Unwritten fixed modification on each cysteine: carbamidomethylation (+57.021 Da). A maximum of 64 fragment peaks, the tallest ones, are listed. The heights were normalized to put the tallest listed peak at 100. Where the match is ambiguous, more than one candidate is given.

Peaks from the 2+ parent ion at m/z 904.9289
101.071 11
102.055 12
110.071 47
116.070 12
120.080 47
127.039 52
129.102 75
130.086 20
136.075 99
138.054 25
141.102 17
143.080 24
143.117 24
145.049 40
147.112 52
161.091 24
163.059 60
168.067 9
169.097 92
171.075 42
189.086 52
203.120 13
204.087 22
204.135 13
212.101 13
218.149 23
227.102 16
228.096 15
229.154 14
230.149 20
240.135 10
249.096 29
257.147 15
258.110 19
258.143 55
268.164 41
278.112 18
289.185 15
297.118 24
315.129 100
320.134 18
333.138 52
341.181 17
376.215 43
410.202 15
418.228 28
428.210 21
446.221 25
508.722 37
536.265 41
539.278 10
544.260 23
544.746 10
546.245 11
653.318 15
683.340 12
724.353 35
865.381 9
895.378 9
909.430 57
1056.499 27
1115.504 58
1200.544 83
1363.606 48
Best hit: STSGIYGSFGQANYSAAK - 99%
PTMs: none
Molecular formula: C79H117N21O28
Calculated mass: 1807.8377 Da
Precursor mass error: +3.1 ppm
Explained intensity: 56%
Cleavages seen: 13 of 17
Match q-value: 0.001
Neutral mass: 1807.843 Da
Fragment assignments:
147.112  y1
218.149  y2
289.185  y3
376.215  y4
539.278  y5
653.318  y6
724.353  y7
909.430  y9
1056.499  y10
1200.544  y12
1363.606  y13
189.086  b2
333.138  b4
446.221  b5
129.102  y1-H2O
130.086  y1-NH3
171.075  b2-H2O
258.110  b3-H2O
315.129  b4-H2O
428.210  b5-H2O
161.091  a2
418.228  a5
143.080  internal AA
240.135  internal SGI-H2O
258.143  internal SGI
278.112  internal NY
101.071  Q immonium
120.080  F immonium
136.075  Y immonium

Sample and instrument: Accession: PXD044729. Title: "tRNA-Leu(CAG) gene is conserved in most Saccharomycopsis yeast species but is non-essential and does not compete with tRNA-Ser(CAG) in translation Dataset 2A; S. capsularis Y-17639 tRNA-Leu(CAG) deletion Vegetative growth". The material is from Saccharomycopsis capsularis. Enzyme used for proteolysis: trypsin. The instrument was Q Exactive. Charge deconvolution was applied to those fragments whose charge was readable.